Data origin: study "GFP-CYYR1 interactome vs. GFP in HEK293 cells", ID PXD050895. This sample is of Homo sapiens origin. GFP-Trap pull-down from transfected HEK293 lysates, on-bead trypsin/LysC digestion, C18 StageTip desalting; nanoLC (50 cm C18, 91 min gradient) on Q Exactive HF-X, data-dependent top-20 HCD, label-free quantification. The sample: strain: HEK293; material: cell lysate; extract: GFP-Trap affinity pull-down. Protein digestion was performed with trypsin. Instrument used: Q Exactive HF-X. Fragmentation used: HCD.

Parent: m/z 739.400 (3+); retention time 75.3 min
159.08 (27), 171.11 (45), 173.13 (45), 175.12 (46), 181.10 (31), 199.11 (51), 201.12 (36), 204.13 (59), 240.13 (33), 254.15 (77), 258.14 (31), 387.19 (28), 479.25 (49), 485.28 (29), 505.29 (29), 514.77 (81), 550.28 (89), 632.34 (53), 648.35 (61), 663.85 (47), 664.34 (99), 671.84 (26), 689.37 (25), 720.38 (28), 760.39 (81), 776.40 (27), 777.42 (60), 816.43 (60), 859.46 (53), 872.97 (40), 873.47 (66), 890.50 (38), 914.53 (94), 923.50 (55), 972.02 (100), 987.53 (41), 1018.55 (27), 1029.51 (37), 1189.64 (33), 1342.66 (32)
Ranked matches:
- HIHQALQEAAVQLLGVEGRF (confidence 0.90)
Modified residues: none
Formula: C99H158N30O28
Backbone bonds with an ion: 7 of 19
Protein: Phenylalanine--tRNA ligase, mitochondrial (FARS2, O95363)
Residues: 432-451
Observed mass: 2215.178 Da
Order not shown by the fragments: H1-E8, G15-F20
Explained peaks:
664.34 y6
550.28 b10 2+
514.77 b9 2+
760.39 y7-NH3
873.47 y8-NH3
777.42 y7
479.25 b8 2+
663.85 b12 2+
890.50 y8
720.38 b13 2+
1018.55 y9